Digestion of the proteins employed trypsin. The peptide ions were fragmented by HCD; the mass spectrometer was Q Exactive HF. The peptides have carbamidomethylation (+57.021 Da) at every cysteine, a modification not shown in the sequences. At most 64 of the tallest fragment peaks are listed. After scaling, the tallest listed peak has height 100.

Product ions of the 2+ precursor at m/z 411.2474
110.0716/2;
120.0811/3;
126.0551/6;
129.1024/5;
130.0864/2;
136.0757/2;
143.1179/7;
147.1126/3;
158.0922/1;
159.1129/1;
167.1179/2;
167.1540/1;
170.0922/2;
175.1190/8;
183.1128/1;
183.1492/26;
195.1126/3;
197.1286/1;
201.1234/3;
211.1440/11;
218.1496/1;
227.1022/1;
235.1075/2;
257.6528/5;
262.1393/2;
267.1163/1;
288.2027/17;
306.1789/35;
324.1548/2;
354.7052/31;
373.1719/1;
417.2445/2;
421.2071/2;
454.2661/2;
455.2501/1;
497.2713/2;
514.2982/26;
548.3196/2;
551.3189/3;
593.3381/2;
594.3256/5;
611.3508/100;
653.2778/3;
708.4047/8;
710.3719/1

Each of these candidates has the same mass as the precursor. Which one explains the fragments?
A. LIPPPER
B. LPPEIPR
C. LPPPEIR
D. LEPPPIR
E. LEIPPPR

LPPPEIR, candidate C. How many b and y ions match? 3 for A, 8 for B, 10 for C, 4 for D and 3 for E.

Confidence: secure, 99%
Peak identities: y1-NH3 (158.0922) | PP-CO internal (167.1179) | y1 (175.1190) | a2 (183.1492) | PP internal (195.1126) | b2 (211.1440) | PE internal (227.1022) | y4 2+ (257.6528) | y2 (288.2027) | y5 2+ (306.1789) | PPE internal (324.1548) | y6 2+ (354.7052) | y3 (417.2445) | PPPE internal (421.2071) | y4-NH3 (497.2713) | y4 (514.2982) | y5-H2O (593.3381) | y5-NH3 (594.3256) | y5 (611.3508) | y6 (708.4047)